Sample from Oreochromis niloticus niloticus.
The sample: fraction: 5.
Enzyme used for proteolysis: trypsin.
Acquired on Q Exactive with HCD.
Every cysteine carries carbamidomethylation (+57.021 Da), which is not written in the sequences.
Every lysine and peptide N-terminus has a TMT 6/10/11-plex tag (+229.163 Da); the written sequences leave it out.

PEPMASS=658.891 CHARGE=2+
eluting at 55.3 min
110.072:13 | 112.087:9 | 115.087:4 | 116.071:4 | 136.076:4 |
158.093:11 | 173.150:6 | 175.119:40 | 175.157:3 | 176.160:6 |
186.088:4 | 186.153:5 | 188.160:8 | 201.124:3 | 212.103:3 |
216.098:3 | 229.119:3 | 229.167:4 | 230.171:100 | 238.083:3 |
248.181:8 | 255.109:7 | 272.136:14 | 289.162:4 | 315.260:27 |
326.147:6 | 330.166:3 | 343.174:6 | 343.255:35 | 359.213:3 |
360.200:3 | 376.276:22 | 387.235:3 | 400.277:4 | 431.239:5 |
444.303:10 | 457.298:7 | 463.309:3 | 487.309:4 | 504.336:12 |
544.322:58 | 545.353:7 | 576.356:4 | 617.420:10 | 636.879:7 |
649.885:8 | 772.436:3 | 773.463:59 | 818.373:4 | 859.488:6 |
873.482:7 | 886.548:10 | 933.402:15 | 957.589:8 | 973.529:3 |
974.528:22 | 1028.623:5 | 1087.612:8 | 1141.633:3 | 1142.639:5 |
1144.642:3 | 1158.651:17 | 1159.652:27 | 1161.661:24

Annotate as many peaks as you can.
175.119 -> y1 | 289.162 -> y2 | 360.200 -> y3 | 431.239 -> y4 | 544.322 -> y5 | 772.436 -> y7 | 873.482 -> y8 | 974.528 -> y9 | 343.255 -> b1 | 444.303 -> b2 | 545.353 -> b3 | 773.463 -> b5 | 886.548 -> b6 | 957.589 -> b7 | 1028.623 -> b8 | 158.093 -> y1-17 | 272.136 -> y2-17 | 343.174 -> y3-17 | 315.260 -> a1 | 649.885 -> prec-18(2+) | 186.088 -> internal-AN | 201.124 -> internal-LD-28 | 229.119 -> internal-LD | 330.166 -> internal-TLD | 112.087 -> imm(R-17) | 230.171 -> cleaved tag

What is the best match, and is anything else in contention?
1. LTTLDIAANR - 99%

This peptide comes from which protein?
Protein phosphatase 1 regulatory subunit 7 (ppp1r7, A0A669BGT9), residues 281 to 290.